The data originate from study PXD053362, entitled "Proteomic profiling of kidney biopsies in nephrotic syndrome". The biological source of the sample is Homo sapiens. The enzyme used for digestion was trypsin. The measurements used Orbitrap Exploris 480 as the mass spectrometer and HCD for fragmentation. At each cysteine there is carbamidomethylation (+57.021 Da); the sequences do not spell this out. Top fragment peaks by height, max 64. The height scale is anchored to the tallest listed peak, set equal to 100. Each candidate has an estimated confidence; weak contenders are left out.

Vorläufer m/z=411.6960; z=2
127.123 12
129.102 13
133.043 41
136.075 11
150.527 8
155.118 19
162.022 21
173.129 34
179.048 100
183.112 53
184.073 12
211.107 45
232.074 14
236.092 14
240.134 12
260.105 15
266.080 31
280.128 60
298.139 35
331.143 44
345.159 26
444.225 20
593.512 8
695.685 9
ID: VCALLSC
Conf.: secure, 98%
Not ruled out: -
Calculated monoisotopic mass: 821.3775 Da | Precursor mass error: -0.1 ppm | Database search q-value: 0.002 | Peptide ends: one end was not made by the enzyme
Annotated peaks: 133.043 [immonium C(cam)] | 179.048 [y1] | 260.105 [b2] | 266.080 [y2] | 331.143 [b3] | 345.159 [int CAL] | 444.225 [b4]